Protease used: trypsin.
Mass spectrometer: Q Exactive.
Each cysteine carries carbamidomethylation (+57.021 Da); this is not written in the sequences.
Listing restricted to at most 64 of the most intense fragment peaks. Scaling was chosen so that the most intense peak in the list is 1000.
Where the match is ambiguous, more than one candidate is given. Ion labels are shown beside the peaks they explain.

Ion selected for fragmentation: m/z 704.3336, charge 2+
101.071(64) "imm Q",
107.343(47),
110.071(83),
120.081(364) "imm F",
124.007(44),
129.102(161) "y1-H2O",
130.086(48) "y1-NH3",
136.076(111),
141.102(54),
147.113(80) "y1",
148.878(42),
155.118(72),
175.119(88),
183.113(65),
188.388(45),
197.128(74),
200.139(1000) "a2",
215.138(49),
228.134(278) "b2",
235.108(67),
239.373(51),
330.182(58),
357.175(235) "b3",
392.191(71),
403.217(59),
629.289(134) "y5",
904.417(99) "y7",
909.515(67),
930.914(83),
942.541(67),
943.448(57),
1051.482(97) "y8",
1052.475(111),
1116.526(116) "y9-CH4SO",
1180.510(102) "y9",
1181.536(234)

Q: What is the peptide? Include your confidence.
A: NIEFFQFM[Oxidation]TSK
Conf.: confident

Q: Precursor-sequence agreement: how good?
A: A theoretical m/z of 704.3343 puts the error at -1.0 ppm.

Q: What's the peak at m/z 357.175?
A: m/z: 357.175 | Ion: b3 | Description: the first 3 residues (NIE), charge 1+